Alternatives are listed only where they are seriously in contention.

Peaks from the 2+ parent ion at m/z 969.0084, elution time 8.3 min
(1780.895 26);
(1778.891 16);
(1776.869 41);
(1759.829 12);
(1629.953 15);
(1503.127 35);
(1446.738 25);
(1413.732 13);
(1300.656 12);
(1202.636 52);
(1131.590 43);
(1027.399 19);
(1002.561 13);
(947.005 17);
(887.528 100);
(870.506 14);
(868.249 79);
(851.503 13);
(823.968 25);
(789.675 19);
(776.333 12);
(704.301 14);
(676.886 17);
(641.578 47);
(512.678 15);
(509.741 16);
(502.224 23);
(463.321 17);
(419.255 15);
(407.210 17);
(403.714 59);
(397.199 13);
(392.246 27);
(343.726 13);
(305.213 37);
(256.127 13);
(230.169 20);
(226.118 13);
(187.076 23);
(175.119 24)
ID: (tmtpro)-SVEDAQ(deam)DVSLALTQR
How sure: 0.80
Not ruled out: none of these - 0.20
Observed mass: 1936.002 Da
Ion assignments: 887.528 y8; 1202.636 y11; 1131.590 y10; 305.213 whole tag; 392.246 b1; 175.119 y1; 463.321 a2; 870.506 y8-NH3; 1002.561 y9; 1300.656 y12-NH3

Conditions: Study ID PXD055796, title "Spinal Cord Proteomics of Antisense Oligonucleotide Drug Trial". The sample comes from Homo sapiens. Recorded for this sample: run type: fraction series; material: spinal cord tissue; extract: high-pH reversed-phase peptide fraction; fraction: 43. Enzymatic digestion was performed using trypsin. Instrument = Orbitrap Astral; fragmentation = HCD.